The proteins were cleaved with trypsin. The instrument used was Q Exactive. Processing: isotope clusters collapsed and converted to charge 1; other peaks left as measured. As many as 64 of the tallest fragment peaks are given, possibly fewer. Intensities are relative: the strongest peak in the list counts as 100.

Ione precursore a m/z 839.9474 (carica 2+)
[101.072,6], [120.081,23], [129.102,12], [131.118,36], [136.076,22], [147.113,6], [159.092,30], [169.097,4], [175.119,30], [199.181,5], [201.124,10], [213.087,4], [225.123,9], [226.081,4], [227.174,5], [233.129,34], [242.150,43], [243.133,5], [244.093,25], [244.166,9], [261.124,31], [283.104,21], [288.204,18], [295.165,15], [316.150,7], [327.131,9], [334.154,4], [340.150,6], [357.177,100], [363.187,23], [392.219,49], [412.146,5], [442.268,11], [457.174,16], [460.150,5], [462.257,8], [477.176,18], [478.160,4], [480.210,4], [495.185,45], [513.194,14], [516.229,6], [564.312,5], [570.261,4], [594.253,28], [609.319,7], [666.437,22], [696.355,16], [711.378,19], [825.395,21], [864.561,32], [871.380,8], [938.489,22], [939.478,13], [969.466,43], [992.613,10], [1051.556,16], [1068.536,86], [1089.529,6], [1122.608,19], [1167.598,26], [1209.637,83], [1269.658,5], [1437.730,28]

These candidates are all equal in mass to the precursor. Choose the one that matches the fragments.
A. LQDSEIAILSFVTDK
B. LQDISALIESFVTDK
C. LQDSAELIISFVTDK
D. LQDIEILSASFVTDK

Chosen: B (LQDISALIESFVTDK).

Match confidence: 99%
Matched peaks: 147.113 (y1); 363.187 (y3); 462.257 (y4); 609.319 (y5); 696.355 (y6); 825.395 (y7); 938.489 (y8); 1051.556 (y9); 1122.608 (y10); 1209.637 (y11); 242.150 (b2); 357.177 (b3); 129.102 (y1-H2O); 225.123 (b2-NH3); 340.150 (b3-NH3); 316.150 (internal DIS); 101.072 (imm Q); 120.081 (imm F)